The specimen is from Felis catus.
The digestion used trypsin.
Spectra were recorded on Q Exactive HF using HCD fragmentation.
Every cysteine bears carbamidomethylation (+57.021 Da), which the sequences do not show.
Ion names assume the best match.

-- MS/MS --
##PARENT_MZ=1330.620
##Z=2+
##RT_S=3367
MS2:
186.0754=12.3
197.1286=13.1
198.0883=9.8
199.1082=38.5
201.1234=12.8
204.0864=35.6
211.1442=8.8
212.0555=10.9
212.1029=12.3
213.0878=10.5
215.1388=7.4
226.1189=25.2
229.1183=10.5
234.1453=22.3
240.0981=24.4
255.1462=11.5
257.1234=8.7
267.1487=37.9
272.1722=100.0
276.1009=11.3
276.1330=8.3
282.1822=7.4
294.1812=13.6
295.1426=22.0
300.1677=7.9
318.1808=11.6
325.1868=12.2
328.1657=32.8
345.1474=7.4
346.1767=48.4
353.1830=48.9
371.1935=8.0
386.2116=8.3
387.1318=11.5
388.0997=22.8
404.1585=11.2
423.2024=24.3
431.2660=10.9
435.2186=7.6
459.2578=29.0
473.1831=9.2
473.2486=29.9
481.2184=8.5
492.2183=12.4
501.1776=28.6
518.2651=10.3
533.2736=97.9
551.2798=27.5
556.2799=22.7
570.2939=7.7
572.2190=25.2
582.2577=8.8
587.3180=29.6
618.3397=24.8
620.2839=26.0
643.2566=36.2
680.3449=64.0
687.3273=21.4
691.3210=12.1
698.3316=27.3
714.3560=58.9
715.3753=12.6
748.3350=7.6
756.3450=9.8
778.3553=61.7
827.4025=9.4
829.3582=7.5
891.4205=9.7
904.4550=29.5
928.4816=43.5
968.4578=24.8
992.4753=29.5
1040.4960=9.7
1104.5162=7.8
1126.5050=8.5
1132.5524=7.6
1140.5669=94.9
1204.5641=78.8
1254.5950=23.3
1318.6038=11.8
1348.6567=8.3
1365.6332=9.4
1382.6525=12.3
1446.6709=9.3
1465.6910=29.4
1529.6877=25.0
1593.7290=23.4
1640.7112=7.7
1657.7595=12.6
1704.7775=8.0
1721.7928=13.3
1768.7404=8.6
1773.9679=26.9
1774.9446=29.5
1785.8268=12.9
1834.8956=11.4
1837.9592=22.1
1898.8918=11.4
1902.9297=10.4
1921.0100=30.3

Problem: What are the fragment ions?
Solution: 272.1722 [y2+], 533.2736 [b5-H2O+], 1140.5669 [y11-CH4SO+], 1204.5641 [y11+], 680.3449 [b6-H2O+], 778.3553 [y7+], 714.3560 [y7-CH4SO+], 353.1830 [b3+], 346.1767 [int. PTF], 928.4816 [y9-CH4SO+], 328.1657 [int. PTF-H2O], 473.2486 [y4+], 587.3180 [int. PTFLQ], 992.4753 [y9+], 459.2578 [int. LPTF], 551.2798 [b5+], 620.2839 [y5+], 240.0981 [b2+], 1593.7290 [y14+], 1785.8268 [y16-CH4SO+], 1657.7595 [y15-CH4SO+], 715.3753 [int. PTFLQQ], 212.1029 [a2+], 325.1868 [a3+], 691.3210 [y6+], 1318.6038 [y12+], 255.1462 [y2-NH3+], 404.1585 [int. QQM(+15.99)], 891.4205 [y8+], 1446.6709 [y13+], 386.2116 [y3+]

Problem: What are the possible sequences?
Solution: (-17.03)-QQLPTFLQQM(+15.99)QNPDTLSAM(+15.99)SNPR - 99%

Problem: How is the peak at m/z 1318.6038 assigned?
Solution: The signal at m/z 1318.6038 is annotated y12+: the last 12 residues (NPDTLSAMSNPR), charge 1+.

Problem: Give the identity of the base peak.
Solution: You are looking at y2+ at m/z 272.1722, which corresponds to the last 2 residues (PR), charge 1+.

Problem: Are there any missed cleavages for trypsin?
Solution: None.